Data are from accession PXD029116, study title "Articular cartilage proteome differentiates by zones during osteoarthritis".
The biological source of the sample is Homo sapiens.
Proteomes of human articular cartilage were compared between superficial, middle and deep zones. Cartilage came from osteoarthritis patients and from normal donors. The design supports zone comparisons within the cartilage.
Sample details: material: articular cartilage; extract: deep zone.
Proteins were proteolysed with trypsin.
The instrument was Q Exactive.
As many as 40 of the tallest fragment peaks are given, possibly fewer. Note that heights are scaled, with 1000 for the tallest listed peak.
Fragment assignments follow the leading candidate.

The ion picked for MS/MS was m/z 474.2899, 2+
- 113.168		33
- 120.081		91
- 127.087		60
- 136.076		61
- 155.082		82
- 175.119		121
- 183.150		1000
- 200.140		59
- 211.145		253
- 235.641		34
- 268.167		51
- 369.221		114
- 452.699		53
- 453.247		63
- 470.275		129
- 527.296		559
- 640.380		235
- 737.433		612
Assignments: 127.087 is internal GP-CO, 155.082 is internal GP, 175.119 is y1, 183.150 is a2, 211.145 is b2, 235.641 is y4++, 268.167 is internal PLG, 369.221 is y7++, 453.247 is y4-NH3, 470.275 is y4, 527.296 is y5, 640.380 is y6, 737.433 is y7
Sequence: PLPLGPPTR
Estimated confidence: 99%
Other candidates: -
Modifications: none
Chemical formula: C44H74N12O11
Theoretical neutral mass: 946.5600 Da
Mass error: +5.5 ppm
Share of listed intensity explained: 92%
Cleavages seen: 5 of 8
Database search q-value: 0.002
Protein: Growth/differentiation factor 10 (GDF10, P55107)
Position in protein: 161-169
Measured neutral mass: 946.565 Da
Order taken from the database: P1-L2, P6-T8